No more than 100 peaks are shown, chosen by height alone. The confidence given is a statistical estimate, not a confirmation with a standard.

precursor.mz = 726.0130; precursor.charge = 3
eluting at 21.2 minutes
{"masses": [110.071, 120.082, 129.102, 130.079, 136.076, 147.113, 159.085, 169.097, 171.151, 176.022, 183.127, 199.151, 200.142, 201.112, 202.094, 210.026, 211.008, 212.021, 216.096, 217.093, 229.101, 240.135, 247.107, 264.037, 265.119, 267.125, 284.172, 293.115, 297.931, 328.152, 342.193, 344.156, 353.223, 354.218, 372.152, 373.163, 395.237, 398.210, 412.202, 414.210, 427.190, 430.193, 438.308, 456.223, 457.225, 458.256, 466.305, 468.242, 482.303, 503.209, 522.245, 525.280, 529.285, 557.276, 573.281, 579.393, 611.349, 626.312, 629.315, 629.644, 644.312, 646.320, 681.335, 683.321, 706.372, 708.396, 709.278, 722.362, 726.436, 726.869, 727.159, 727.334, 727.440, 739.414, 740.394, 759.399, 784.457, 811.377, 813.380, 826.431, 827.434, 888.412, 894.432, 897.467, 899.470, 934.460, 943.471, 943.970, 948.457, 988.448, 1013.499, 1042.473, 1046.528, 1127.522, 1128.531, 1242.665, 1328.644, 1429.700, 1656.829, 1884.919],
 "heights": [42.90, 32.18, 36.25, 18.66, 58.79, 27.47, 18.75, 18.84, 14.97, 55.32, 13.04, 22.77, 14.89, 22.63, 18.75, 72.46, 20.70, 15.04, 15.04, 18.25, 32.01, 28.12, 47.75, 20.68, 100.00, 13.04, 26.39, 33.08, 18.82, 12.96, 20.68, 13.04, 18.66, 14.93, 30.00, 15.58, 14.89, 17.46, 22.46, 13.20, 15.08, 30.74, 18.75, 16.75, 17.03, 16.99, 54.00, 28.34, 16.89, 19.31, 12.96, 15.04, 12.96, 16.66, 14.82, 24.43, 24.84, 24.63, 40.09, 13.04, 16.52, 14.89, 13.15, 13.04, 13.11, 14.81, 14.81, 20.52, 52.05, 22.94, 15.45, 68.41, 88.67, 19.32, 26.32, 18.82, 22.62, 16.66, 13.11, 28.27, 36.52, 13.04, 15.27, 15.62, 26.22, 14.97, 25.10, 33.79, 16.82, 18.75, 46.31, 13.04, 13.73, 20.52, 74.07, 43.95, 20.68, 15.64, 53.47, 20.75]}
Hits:
1) EYPMLNTSLDDASQEVVHK: 99%
Modified residues: none | Formula: C93H146N24O34S | Error: +0.8 ppm | Observed mass: 2175.017 Da | Stretches of unproven order: E1-Y2, P3-L9
Fragment assignments: {"110.071": "Imm-H", "129.102": "y1-H2O", "136.076": "Imm-Y", "147.113": "y1", "265.119": "a2", "284.172": "y2", "293.115": "b2", "372.152": "b3-H2O", "482.303": "y4", "611.349": "y5", "739.414": "y6", "826.431": "y7", "897.467": "y8", "1127.522": "y10"}

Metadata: The sample is from Bacillus thuringiensis. Protein (10 µg) reduced with DTT, alkylated with iodoacetamide, trypsin digested; nanoLC on C18 (7–40% acetonitrile, 20 min) with data-dependent acquisition on a TripleTOF 6600plus. Proteins were cut into peptides with trypsin. Acquisition instrument: TripleTOF 6600.